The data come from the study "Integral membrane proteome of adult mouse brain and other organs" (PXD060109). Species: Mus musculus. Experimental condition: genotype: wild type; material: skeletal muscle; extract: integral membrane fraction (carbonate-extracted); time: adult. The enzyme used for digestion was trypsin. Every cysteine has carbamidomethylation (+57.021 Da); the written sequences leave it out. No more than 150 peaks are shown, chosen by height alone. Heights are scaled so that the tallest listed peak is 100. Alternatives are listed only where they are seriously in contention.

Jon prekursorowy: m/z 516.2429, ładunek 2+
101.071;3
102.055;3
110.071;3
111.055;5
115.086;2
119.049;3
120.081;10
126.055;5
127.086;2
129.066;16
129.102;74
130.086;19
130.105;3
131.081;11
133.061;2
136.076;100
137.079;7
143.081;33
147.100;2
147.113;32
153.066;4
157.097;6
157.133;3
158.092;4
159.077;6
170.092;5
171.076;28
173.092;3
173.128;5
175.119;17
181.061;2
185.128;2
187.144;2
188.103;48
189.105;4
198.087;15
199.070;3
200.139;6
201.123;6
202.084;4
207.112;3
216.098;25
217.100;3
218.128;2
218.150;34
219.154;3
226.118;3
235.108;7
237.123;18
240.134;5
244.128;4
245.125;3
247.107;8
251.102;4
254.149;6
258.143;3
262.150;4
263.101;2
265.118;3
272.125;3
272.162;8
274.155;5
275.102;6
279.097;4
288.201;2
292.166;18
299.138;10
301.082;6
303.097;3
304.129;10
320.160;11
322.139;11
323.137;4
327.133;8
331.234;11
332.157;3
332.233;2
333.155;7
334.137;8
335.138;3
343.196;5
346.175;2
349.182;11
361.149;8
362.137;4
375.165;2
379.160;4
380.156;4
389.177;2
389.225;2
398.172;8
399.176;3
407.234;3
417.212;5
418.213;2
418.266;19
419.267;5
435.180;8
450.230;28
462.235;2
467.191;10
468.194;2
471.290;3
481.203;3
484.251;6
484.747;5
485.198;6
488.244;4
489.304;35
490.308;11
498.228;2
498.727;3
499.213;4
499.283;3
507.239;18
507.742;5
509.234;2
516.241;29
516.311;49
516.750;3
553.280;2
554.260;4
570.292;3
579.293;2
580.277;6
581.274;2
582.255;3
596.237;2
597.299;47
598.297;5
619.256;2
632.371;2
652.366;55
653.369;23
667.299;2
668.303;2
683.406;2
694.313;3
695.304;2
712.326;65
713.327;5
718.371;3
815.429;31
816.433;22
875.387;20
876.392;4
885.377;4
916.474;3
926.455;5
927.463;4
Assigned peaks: immonium F = 120.081, a1 = 129.102, a1 isotope = 130.105, immonium Y = 136.076, immonium Y isotope = 137.079, b1 = 157.097, y1-NH3 = 158.092, y1 = 175.119, y2-NH3 = 245.125, y2 = 262.150, a2 = 292.166, b2 = 320.160, y3-NH3 = 332.157, y3 = 349.182, y4 = 450.230, prec-H2O 2+ = 507.239, prec-H2O 2+ isotope = 507.742, prec 2+ = 516.241, a4 = 554.260, y5-H2O = 579.293, y5-NH3 = 580.277, b4 = 582.255, y5 = 597.299, y5 isotope = 598.297, y6-H2O = 694.313, y6-NH3 = 695.304, y6 = 712.326, y6 isotope = 713.327, y7 = 875.387, y7 isotope = 876.392
Ranking:
- [Formyl]-KYDFTSSR [0.45]
- K[Formyl]YDFTSSR [0.40]
Too few site-determining ions to place the modification firmly.
Protein match: Very-long-chain enoyl-CoA reductase (Tecr, Q9CY27)
Location: 116-123
Species: Mus musculus